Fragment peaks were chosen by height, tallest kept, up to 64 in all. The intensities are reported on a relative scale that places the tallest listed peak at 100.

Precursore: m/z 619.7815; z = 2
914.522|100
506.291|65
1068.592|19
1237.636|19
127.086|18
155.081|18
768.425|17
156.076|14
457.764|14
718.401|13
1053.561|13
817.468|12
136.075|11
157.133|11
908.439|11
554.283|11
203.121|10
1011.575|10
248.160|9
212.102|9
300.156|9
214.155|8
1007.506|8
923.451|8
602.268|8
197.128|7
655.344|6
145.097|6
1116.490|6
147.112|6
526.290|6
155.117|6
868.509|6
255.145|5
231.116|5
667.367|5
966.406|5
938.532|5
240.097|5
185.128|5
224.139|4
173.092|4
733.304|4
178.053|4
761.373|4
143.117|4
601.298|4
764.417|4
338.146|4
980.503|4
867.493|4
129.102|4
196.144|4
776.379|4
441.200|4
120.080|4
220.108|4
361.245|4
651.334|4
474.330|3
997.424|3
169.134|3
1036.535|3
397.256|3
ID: QLYTMTMDVH, probability 80%
Measured neutral mass: 1237.548 Da
Fragment annotation:
- 156.076: y1
- 136.075: imm(Y)
- 214.155: a2
- 602.268: y5
- 255.145: y2
- 966.406: b8-H2O
- 224.139: b2-H2O
- 733.304: y6
- 997.424: y8

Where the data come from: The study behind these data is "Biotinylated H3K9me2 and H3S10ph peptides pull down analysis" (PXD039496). organism=Mus musculus. The sample: strain: EGFP-SSC cell line; material: spermatogonial stem cell lysate; treatment: H3K9me2 peptide bait; time: 48 h differentiation co-culture; extract: biotin-streptavidin peptide pull-down, on-bead digest. Proteins were proteolysed with trypsin. Acquisition instrument: Orbitrap Fusion Lumos. Multiply charged fragments may be listed at their singly charged m/z, since the data were charge-deconvoluted.